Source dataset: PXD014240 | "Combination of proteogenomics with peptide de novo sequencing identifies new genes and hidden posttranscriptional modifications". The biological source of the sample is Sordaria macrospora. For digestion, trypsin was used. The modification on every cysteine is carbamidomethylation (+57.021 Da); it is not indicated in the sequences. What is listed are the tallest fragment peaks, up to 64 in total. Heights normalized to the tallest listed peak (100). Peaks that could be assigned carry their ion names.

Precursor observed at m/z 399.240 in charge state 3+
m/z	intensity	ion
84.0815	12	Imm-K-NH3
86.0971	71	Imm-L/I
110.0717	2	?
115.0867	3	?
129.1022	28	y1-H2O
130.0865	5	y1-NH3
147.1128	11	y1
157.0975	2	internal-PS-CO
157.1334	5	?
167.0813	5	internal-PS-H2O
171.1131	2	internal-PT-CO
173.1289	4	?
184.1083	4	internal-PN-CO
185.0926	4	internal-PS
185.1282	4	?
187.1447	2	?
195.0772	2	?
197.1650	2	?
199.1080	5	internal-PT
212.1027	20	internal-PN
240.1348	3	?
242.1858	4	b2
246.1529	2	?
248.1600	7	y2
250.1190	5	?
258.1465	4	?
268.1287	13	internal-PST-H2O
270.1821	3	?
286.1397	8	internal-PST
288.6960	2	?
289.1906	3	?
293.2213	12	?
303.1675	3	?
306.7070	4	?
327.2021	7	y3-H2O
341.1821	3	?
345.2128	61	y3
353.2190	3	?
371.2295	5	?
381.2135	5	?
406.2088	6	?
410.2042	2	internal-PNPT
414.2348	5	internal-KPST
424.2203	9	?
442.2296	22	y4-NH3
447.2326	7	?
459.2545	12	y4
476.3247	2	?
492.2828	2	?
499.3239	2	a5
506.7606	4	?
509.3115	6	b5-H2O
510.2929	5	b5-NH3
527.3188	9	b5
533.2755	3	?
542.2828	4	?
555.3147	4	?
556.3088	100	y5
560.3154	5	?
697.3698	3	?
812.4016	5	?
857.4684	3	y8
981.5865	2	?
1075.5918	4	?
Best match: IKPSTLPNPTK - 0.99
Molecular formula: C54H94N14O16 | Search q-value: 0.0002 | Protein match: ATP citrate synthase (acl2, A0A8S8ZNP2) | Position in protein: 25-35 | Precursor neutral mass: 1194.698 Da | Cleavage: one end was not made by the enzyme | Residues the ladder does not order: I1-K2, S4-T5